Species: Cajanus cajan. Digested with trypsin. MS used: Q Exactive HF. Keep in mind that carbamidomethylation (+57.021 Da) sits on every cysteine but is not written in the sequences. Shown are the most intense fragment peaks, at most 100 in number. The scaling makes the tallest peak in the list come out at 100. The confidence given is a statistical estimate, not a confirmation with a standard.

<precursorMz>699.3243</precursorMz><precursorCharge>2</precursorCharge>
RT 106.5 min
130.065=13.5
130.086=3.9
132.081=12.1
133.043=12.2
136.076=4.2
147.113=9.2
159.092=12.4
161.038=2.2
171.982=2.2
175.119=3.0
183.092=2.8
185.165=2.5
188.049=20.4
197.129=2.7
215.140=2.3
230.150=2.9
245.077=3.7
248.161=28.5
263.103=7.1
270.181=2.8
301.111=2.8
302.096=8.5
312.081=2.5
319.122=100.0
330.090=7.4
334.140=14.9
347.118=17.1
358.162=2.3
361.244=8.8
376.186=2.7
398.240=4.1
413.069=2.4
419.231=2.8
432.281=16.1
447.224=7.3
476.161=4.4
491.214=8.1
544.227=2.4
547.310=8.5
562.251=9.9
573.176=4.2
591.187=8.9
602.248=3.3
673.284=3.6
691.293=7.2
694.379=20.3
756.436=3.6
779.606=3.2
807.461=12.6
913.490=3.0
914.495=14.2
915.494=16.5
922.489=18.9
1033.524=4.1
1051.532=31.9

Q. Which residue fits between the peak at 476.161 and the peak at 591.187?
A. Observed difference: 115.026. Matching residue: aspartate (D). Residue mass: 115.027.

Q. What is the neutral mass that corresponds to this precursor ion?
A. Taking the proton mass 1.00728 off the m/z and then multiplying by 2 gives 1396.634 Da.

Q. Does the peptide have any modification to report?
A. Negative.

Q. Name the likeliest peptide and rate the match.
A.
* CWEDIFDAITK - 99%

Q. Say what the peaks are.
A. 130.086 is y1-NH3; 133.043 is a1; 147.113 is y1; 159.092 is W immonium; 197.129 is int IT-H2O; 215.140 is int IT; 230.150 is y2-H2O; 245.077 is int ED; 248.161 is y2; 263.103 is int FD; 319.122 is a2; 334.140 is int FDA; 347.118 is b2; 358.162 is int EDI; 361.244 is y3; 376.186 is int DIF; 432.281 is y4; 447.224 is int IFDA; 476.161 is b3; 491.214 is int DIFD; 547.310 is y5; 573.176 is b4-H2O; 591.187 is b4; 694.379 is y6; 807.461 is y7; 922.489 is y8; 1033.524 is y9-H2O; 1051.532 is y9

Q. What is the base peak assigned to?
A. m/z 319.122, ion a2, the first 2 residues (CW), charge 1+, minus CO.

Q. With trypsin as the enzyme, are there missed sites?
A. No, none.